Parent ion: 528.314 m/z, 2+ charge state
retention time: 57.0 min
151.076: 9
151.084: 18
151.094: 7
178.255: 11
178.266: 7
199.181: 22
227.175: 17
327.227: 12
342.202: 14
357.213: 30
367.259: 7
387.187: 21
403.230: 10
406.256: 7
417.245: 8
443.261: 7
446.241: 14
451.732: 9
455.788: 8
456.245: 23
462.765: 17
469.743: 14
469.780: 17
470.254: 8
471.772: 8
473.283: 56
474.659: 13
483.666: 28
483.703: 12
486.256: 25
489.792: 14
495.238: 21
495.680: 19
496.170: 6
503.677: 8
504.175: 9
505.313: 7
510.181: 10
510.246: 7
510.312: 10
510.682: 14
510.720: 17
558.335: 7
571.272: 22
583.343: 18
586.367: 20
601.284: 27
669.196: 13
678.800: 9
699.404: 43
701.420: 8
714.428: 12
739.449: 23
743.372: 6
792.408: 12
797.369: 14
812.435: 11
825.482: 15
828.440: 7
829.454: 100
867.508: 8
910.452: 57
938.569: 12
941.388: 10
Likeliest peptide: LLDQIRQGI
Estimated confidence: firm, 99%
PTMs: none
Elemental formula: C46H82N14O14
Monoisotopic mass: 1054.6135 Da
Explained intensity: 32%
Cleavages seen: 8 of 8
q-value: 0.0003
Annotated peaks: y4 473.283 | y5 586.367 | y6 714.428 | y7 829.454 | y8^2+ 471.772 | b2 227.175 | b3 342.202 | b4 470.254 | b5 583.343 | b6 739.449 | b7 867.508 | b8^2+ 462.765 | y7-17 812.435 | a2 199.181
Likely co-fragmented peptide: NVELDPEIQ (2+, m/z 528.76): b4 456.245 | y4 486.256 | b5 571.272 | y5 601.284 | b7 797.369 | b8 910.452

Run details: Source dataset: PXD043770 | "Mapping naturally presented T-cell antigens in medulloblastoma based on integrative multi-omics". The sample was sourced from Homo sapiens. These are peptides measured without any protease digest. Spectra from Orbitrap Fusion Lumos, fragmentation method CID.